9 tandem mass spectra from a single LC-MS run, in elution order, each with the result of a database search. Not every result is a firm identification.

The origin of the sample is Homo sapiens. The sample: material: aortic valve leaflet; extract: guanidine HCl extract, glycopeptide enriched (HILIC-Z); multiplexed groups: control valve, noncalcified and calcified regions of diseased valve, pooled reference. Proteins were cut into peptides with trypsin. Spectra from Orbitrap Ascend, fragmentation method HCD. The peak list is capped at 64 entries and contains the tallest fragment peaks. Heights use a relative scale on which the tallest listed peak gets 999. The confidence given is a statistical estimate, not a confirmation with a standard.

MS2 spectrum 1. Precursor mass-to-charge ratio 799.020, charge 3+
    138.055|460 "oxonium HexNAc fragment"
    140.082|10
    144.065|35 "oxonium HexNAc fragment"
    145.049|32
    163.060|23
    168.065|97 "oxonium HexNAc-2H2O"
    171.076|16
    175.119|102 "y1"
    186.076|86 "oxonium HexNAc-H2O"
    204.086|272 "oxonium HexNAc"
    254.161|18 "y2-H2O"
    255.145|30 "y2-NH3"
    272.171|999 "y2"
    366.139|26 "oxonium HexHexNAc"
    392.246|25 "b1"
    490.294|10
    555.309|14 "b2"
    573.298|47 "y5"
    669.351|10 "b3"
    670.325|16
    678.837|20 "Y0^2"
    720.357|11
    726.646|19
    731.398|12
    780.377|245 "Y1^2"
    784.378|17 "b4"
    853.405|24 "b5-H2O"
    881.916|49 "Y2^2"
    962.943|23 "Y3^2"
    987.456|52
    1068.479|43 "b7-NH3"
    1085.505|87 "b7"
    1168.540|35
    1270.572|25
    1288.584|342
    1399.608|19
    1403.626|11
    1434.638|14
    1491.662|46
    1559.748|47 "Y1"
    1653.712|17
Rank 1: [+304.2071]-SYN[+1038.3751]DSVDPR
Match confidence: 90%
Monoisotopic mass: 2394.0393 Da
Source protein: Myeloperoxidase (MPO, P05164)
Location: 481-489
Order not fixed by the main ion series: S5-D7

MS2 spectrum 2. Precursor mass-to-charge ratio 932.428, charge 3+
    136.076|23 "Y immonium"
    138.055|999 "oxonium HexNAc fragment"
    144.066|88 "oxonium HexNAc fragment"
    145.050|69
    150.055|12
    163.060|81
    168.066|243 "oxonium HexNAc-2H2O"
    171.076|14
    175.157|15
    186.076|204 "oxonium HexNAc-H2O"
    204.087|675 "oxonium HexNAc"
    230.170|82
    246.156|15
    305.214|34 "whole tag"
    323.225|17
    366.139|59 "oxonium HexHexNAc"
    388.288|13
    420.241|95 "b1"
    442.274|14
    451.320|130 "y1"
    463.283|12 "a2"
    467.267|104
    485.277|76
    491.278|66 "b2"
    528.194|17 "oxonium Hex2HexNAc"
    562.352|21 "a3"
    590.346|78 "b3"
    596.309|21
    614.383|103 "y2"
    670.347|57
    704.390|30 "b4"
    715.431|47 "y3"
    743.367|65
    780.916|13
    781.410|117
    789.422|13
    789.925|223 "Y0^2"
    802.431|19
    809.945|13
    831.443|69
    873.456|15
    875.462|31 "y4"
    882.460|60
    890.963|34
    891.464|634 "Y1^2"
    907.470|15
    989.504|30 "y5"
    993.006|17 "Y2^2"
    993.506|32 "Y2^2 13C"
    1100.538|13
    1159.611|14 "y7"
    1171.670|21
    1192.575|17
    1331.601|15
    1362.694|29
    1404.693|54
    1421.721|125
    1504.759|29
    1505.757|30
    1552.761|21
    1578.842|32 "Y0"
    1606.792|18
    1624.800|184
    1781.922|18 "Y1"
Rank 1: [+304.2071]-DAVN[+1216.4229]C[+57.0215]TYK[+304.2071]
Match confidence: 90%
Monoisotopic mass: 2794.2597 Da
Source protein: Integrin beta-3 (ITGB3, P05106)
Location: 677-684
Order not fixed by the main ion series: none

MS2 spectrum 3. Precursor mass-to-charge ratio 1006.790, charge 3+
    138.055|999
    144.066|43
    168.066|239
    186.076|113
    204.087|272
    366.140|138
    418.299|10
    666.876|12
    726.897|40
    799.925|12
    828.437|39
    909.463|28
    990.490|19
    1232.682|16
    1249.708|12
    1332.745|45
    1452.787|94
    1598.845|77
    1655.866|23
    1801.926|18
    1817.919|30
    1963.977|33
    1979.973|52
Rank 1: no peptide assigned

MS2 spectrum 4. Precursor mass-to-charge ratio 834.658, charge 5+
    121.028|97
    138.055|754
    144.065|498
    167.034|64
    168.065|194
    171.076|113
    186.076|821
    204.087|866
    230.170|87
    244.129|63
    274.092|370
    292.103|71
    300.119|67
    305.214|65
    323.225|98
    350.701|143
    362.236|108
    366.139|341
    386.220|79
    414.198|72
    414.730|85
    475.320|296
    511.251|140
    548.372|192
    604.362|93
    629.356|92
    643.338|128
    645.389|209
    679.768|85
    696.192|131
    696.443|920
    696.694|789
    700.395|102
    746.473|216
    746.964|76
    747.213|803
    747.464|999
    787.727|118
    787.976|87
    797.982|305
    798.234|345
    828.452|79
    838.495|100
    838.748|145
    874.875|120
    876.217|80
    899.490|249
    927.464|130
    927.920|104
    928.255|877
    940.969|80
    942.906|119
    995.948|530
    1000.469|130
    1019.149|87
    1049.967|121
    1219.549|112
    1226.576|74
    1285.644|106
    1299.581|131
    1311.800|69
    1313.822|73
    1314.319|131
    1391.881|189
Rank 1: not identified

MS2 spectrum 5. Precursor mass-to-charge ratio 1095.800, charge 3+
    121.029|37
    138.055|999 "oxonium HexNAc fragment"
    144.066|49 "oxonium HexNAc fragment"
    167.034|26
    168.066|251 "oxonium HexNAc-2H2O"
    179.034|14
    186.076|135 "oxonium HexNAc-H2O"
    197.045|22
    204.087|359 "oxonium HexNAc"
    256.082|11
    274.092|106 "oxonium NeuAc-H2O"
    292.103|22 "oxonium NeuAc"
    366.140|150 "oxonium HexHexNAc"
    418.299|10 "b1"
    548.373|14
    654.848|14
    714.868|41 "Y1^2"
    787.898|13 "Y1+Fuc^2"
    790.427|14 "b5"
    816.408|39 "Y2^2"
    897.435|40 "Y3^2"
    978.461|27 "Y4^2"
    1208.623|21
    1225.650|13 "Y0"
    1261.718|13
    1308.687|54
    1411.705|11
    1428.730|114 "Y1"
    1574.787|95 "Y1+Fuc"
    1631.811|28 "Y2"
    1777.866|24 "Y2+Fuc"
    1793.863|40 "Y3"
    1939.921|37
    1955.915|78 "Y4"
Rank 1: [+304.2071]-IGEADFN[+2059.7349]R
Match confidence: 90%
Monoisotopic mass: 3284.3773 Da
Source protein: von Willebrand factor (VWF, P04275)
Location: 1509-1516
Order not fixed by the main ion series: G2-D5, F6-R8

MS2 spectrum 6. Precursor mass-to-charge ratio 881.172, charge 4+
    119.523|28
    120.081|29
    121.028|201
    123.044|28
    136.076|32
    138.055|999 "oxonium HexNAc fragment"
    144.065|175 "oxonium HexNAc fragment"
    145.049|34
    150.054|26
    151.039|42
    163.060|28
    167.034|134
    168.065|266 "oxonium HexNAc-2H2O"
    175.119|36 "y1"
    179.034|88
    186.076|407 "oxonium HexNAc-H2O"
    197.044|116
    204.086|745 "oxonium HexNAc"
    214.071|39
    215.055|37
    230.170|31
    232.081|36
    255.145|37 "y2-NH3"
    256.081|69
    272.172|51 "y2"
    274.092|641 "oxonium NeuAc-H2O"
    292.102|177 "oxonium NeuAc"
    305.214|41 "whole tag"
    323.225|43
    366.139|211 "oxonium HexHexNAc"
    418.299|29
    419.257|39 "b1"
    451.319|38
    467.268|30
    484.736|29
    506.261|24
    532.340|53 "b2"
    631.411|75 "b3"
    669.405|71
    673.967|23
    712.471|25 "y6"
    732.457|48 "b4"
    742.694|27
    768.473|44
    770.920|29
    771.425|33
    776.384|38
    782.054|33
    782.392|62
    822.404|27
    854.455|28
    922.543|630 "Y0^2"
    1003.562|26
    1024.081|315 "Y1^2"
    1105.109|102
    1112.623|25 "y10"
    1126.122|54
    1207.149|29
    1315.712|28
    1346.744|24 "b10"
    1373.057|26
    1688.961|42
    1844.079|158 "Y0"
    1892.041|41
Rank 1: [+304.2071]-NIVTPSSETILLPR, carrying O-linked sugar of composition HexNAc3Hex3NeuAc2 (+1677.587 Da) at an undetermined site
Match confidence: 90%

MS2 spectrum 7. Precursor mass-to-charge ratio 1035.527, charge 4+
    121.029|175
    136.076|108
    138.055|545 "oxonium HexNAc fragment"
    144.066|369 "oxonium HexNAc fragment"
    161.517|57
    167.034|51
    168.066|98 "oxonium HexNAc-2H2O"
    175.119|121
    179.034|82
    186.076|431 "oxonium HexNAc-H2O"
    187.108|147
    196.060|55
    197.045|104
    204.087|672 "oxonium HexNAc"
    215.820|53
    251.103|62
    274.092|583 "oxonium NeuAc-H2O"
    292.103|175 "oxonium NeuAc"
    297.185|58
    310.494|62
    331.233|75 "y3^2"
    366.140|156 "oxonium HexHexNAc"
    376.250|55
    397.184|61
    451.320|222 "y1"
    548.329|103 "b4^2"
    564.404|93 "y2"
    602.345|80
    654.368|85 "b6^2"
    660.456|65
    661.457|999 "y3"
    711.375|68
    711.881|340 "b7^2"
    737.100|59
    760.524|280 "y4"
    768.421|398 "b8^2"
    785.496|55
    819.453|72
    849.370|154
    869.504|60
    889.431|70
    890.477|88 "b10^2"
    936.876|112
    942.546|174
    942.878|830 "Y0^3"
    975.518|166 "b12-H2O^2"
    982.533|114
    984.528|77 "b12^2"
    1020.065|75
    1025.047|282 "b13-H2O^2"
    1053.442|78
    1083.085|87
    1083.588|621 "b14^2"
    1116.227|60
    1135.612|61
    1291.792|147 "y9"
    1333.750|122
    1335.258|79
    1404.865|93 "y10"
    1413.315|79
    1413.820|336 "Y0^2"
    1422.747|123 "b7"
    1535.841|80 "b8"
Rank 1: [+304.2071]-TC[+57.0215]PK[+304.2071]PDDLPFSTVVPLK[+304.2071] plus O-linked sugar of composition HexNAc2Hex2NeuAc2 (+1312.455 Da), site not determined
Match confidence: 90%

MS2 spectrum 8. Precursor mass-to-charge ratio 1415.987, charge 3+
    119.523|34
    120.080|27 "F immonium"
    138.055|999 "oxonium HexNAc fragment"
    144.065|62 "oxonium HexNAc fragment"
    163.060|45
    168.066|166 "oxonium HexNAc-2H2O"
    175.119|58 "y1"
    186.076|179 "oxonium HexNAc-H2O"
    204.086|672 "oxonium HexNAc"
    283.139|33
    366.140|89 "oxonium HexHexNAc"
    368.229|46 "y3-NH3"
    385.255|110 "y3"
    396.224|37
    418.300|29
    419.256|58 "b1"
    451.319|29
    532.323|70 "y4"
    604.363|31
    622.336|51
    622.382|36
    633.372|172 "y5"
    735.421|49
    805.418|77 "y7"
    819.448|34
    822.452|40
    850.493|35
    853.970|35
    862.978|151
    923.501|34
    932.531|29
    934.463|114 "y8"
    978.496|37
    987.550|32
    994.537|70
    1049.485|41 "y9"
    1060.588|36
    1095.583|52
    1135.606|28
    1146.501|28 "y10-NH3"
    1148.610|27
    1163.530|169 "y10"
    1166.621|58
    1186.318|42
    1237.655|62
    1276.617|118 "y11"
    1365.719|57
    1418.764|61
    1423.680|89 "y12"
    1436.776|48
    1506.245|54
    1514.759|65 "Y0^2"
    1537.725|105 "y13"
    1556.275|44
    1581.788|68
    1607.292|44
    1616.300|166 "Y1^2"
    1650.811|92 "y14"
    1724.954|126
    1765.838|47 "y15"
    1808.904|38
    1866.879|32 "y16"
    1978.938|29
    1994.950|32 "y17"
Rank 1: [+304.2071]-N[+1216.4229]ISTATAAQTDLNFINDEGDTFPLR as its M+1 isotope
Match confidence: 90%
Monoisotopic mass: 4243.9339 Da
Source protein: Cartilage intermediate layer protein 1 (CILP, O75339)
Location: 631-655
Order not fixed by the main ion series: I2-A8, G19-D20, P23-L24

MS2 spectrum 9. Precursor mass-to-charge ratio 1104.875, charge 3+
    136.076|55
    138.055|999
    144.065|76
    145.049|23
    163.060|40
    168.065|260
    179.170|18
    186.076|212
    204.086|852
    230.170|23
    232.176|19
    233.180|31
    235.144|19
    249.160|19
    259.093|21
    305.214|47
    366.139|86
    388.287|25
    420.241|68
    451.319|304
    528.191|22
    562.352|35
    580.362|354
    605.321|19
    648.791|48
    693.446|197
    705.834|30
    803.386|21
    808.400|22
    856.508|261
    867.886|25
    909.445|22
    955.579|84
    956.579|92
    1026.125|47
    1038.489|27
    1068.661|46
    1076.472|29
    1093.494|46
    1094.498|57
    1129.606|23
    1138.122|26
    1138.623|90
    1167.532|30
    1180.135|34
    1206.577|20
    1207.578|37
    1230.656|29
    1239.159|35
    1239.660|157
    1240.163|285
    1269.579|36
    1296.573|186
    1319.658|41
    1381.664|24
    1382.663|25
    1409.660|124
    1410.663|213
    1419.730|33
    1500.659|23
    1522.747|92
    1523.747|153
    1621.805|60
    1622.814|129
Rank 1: not identified